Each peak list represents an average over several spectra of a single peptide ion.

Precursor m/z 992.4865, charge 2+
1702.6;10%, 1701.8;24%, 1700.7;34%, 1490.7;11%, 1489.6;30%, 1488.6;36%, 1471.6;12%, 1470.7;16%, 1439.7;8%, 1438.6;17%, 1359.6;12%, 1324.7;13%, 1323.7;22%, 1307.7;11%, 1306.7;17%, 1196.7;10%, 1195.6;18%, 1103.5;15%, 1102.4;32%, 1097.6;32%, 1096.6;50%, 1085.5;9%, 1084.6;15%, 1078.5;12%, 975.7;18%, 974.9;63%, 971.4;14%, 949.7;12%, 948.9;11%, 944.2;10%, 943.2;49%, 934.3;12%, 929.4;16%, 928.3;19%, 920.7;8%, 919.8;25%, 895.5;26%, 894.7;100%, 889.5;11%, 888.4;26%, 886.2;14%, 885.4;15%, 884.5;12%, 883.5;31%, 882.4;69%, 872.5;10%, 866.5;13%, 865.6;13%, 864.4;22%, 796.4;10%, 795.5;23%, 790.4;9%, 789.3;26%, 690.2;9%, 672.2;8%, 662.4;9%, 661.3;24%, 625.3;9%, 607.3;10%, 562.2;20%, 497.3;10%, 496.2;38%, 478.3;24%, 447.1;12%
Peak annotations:
478.3: y(4)-18
496.2: y(4)
497.3: y(4) M+1
607.3: y(5)-18
625.3: y(5)
661.3: b(6)
662.4: b(6) M+1
789.3: b(7)
790.4: b(7) M+1
795.5: y(7)
796.4: y(7) M+1
864.4: y(8)-18
865.6: y(8)-18 M+1
882.4: y(8)
883.5: y(8) M+1
888.4: b(8)
889.5: b(8) M+1
894.7: y(16)^2+
943.2: y(17)^2+
971.4: b(9)-18
1078.5: y(10)-18
1084.6: b(10)-18
1096.6: y(10)
1097.6: y(10) M+1
1102.4: b(10)
1103.5: b(10) M+1
1195.6: y(11)
1196.7: y(11) M+1
1323.7: y(12)
1324.7: y(12) M+1
1359.6: b(13)
1438.6: y(13)
1439.7: y(13) M+1
1470.7: b(14)-18
1471.6: b(14)-18 M+1
1488.6: b(14)
1489.6: b(14) M+1
1700.7: b(16)
1701.8: b(16) M+1
Call: VPGYEDQVTISGLEPDHK, probability 99%
Modifications: none
Elemental formula: C87H134N22O31
Calculated mass: 1982.9585 Da
Bonds covered: 11 of 17
Order not shown by the fragments: G3-E5, T9-I10, G12-L13, P15-D16, H17-K18

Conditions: This sample is of Rattus norvegicus origin. The technique used to fragment the peptides was CID. Fragment masses are of low resolution, good to about 0.5 m/z.